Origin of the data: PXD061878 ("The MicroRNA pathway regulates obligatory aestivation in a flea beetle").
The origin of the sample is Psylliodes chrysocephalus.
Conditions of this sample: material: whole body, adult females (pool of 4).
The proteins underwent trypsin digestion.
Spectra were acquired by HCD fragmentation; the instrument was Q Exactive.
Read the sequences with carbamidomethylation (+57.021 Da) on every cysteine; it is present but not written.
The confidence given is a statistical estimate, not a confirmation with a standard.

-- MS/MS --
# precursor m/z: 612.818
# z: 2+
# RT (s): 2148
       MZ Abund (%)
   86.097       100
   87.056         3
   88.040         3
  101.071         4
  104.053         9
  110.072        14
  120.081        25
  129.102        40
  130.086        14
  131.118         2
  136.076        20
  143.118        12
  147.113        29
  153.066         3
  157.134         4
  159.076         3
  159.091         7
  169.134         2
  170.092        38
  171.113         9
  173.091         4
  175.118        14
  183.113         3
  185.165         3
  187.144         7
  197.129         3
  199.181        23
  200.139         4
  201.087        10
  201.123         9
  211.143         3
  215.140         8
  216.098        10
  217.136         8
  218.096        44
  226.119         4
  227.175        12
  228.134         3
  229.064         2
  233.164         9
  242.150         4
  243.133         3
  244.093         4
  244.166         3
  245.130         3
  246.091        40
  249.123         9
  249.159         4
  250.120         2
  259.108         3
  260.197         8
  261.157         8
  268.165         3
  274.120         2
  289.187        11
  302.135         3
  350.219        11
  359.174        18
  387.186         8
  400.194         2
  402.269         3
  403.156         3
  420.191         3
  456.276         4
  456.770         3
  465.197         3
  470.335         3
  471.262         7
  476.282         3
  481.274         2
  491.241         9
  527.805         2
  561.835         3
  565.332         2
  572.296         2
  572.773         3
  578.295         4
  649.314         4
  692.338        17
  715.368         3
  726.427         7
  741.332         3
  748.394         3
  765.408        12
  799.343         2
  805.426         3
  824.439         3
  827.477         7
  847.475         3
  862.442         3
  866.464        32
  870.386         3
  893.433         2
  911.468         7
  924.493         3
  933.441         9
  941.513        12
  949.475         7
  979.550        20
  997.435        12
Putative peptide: NMITAEYIAAK
Confidence: very high, 99%
Monoisotopic mass: 1223.6220 Da
Stretches of unproven order: N1-M2, A5-E6
Identified fragments:
| m/z | ion |
|---|---|
| 86.097 | imm. L/I |
| 218.096 | a2 |
| 246.091 | b2 |
| 129.102 | y1-H2O |
| 866.464 | y8 |
| 147.113 | y1 |
| 136.076 | imm. Y |
| 979.550 | y9 |
| 359.174 | b3 |
| 130.086 | y1-NH3 |
| 765.408 | y7 |
| 289.187 | y3 |
| 201.087 | int AE |
| 201.123 | y2-NH3 |
| 104.053 | imm. M |
| 215.140 | int IT |
| 217.136 | int MI-CO |
| 187.144 | int IT-CO |
| 173.091 | int TA |
| 200.139 | y2-H2O |
| 197.129 | int IT-H2O |
| 87.056 | a1 |
| 748.394 | y7-NH3 |
| 402.269 | y4 |
| 465.197 | int TAEY |
| 302.135 | int TAE |
| 245.130 | int MI |
| 481.274 | y9-H2O^2+ |
| 229.064 | b2-NH3 |
| 565.332 | y5 |
Likely co-fragmented peptide: GLINTIHSLTR, charge 2, m/z 612.86; its peaks: b2 171.113, y1 175.118, y4 476.282, y6 726.427, y7 827.477, y8 941.513